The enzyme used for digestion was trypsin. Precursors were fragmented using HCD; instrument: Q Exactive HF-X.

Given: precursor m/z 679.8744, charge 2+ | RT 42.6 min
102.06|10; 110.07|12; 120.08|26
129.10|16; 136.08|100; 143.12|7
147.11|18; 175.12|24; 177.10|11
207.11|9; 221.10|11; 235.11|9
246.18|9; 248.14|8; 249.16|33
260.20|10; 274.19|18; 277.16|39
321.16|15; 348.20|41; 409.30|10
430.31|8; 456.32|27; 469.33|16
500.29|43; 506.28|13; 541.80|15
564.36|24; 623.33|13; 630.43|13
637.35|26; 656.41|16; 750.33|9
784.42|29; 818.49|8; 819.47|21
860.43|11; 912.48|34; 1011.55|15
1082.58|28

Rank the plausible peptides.
#1 IYAVQFHPEVR - 99%

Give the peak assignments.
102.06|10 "imm(E)"; 110.07|12 "imm(H)"; 120.08|26 "imm(F)"
129.10|16 "none"; 136.08|100 "imm(Y)"; 143.12|7 "none"
147.11|18 "none"; 175.12|24 "y1"; 177.10|11 "none"
207.11|9 "none"; 221.10|11 "none"; 235.11|9 "none"
246.18|9 "none"; 248.14|8 "none"; 249.16|33 "a2"
260.20|10 "none"; 274.19|18 "y2"; 277.16|39 "b2"
321.16|15 "none"; 348.20|41 "b3"; 409.30|10 "none"
430.31|8 "none"; 456.32|27 "none"; 469.33|16 "none"
500.29|43 "y4"; 506.28|13 "y8^2+"; 541.80|15 "y9^2+"
564.36|24 "none"; 623.33|13 "y10^2+"; 630.43|13 "none"
637.35|26 "y5"; 656.41|16 "none"; 750.33|9 "none"
784.42|29 "y6"; 818.49|8 "none"; 819.47|21 "none"
860.43|11 "none"; 912.48|34 "y7"; 1011.55|15 "y8"
1082.58|28 "y9"
Probably co-isolated: SYHYGAANEGGNGMTVAVLK, charge 3, m/z 680.34; its peaks: 147.11 (y1), 260.20 (y2), 430.31 (y4), 630.43 (y6), 750.33 (b7), 818.49 (y8)